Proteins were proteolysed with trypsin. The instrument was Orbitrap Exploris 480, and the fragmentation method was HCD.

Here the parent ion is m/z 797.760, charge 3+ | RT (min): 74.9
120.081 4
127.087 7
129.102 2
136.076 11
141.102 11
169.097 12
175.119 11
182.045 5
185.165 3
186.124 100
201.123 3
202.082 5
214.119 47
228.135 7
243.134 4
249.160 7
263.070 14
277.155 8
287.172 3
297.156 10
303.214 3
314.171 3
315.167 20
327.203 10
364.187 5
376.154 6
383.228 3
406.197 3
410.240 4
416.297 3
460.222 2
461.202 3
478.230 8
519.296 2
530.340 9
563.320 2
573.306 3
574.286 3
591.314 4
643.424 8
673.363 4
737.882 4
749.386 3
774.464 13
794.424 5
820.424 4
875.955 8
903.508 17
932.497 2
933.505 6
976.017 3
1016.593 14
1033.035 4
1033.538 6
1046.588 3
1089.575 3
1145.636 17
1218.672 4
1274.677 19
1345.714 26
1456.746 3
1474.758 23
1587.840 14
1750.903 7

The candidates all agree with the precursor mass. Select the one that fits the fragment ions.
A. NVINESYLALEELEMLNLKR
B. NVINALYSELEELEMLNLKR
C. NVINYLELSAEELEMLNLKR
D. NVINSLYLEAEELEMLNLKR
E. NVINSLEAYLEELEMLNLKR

Select D (NVINSLYLEAEELEMLNLKR). For the b and y ions, the match counts are 15 for A, 15 for B, 17 for C, 24 for D and 18 for E.

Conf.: firm, 99%
Fragment matches: {"a2+": 186.124, "b2+": 214.119, "y11+": 1345.714, "y12+": 1474.758, "int. INS": 315.167, "y10+": 1274.677, "y7+": 903.508, "y9+": 1145.636, "y8+": 1016.593, "y13+": 1587.840, "y6+": 774.464, "immonium Y": 136.076, "y1+": 175.119, "b3+": 327.203, "int. INS-H2O": 297.156, "y4+": 530.340, "int. NSLY": 478.230, "int. LY": 277.155, "y14++": 875.955, "y5+": 643.424, "int. LY-CO": 249.160, "y14+": 1750.903, "int. IN": 228.135, "y17++ iso1": 1033.538, "int. SLY": 364.187, "int. NS": 202.082, "y13++": 794.424, "y12++": 737.882, "y11++": 673.363, "int. LE": 243.134, "y17++": 1033.035, "y18++": 1089.575, "int. YLE": 406.197, "y16++": 976.017, "y12-H2O+": 1456.746, "int. SL": 201.123, "y2+": 303.214, "y3+": 416.297, "int. LEA": 314.171, "y15++": 932.497}